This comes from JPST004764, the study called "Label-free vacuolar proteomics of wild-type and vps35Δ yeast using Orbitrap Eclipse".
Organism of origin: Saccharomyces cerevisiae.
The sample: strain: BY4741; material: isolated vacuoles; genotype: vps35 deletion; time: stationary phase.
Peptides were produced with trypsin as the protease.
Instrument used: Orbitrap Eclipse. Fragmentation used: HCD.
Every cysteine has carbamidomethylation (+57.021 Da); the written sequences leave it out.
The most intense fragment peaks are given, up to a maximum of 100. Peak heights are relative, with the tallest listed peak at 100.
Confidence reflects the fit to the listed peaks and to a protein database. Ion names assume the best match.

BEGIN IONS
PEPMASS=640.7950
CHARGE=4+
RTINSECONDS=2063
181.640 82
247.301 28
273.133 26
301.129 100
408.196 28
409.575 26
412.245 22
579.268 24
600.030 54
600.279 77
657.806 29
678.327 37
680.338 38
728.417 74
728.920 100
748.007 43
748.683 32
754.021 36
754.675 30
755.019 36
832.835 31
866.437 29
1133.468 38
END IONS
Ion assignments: y5 = 579.27, y6 +V = 678.33, y7^2+ +H = 408.20, y10 +TGC = 1133.47, y12^2+ +LI = 680.34, y20^3+ = 754.02, y21^4+ +H = 600.03, b2 +YH = 301.13, b11^2+ = 657.81, a2 = 273.13, y21^4+ M+1 = 600.28
Candidate sequences: {"YHESLMTHAMLITGCHVDETSK": 0.90}
PTMs: only the fixed ones; Theoretical neutral mass: 2559.1556 Da; Error: -1.8 ppm; Explained intensity: 48%; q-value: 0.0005; Source protein: Cysteine proteinase 1, mitochondrial (LAP3, Q01532); Protein positions: 391-412; Precursor neutral mass: 2559.151 Da; Residues the ladder does not order: E3-M10, T13-C15, D18-K22